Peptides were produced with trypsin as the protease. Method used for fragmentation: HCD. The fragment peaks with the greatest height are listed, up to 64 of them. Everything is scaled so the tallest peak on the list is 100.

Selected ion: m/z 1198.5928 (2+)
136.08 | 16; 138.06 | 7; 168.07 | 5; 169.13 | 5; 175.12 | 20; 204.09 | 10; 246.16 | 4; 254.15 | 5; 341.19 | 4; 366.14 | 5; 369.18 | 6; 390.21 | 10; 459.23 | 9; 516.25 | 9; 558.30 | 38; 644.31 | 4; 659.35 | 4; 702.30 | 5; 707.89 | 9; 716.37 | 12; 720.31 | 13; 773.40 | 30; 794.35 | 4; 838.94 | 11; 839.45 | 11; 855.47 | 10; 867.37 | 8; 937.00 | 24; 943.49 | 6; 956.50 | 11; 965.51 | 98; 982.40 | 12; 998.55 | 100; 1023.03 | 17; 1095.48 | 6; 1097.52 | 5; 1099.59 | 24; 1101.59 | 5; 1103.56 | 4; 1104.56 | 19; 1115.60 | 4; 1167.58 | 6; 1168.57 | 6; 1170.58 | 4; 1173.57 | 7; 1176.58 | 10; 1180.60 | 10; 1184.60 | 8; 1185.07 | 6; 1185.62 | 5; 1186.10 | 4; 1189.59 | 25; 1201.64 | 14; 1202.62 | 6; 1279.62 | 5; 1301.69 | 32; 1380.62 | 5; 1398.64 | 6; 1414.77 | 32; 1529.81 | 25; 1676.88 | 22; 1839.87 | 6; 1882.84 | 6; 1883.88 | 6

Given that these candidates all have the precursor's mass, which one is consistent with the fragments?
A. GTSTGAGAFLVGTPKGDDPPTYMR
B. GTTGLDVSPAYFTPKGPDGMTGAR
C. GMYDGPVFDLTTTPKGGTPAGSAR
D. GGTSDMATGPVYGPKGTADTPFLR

Answer: C

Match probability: 99%
Peak identities:
136.08: Y immonium
175.12: y1
246.16: y2
254.15: int(GPV)
369.18: int(DGPV)
390.21: y4
459.23: int(PVFD)
558.30: y6
659.35: y7
702.30: b7-H2O
707.89: y15²⁺
716.37: y8
720.31: b7
773.40: y9
838.94: y17²⁺
867.37: b8
937.00: y19²⁺
956.50: y20-H2O²⁺
965.51: y20²⁺
982.40: b9
998.55: y11
1023.03: y21²⁺
1095.48: b10
1099.59: y12
1104.56: y22²⁺
1189.59: precursor-H2O²⁺
1301.69: y14
1380.62: b13-H2O
1398.64: b13
1414.77: y15
1529.81: y16
1676.88: y17